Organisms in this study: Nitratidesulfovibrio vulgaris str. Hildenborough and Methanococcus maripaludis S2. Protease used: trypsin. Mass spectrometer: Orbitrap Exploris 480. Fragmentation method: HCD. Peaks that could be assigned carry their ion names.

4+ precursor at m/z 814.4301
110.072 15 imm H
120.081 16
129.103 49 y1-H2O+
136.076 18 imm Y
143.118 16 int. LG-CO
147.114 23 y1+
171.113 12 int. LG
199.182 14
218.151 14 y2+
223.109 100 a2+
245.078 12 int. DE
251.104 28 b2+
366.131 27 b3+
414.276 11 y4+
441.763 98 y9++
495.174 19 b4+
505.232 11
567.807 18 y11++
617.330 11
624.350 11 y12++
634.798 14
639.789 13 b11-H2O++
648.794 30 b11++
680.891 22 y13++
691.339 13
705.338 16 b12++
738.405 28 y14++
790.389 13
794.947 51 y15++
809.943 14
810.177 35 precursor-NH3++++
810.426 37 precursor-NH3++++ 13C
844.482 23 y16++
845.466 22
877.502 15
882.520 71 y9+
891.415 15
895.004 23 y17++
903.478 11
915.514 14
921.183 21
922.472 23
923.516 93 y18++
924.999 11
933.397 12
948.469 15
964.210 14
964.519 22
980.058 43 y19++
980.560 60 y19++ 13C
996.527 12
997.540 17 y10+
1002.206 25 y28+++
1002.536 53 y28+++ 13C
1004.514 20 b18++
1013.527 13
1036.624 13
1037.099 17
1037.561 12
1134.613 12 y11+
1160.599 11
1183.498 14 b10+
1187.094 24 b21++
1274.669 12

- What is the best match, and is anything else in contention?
  SYDEMEKDGKILGTVIDILHDPGRSAPVAK (confident)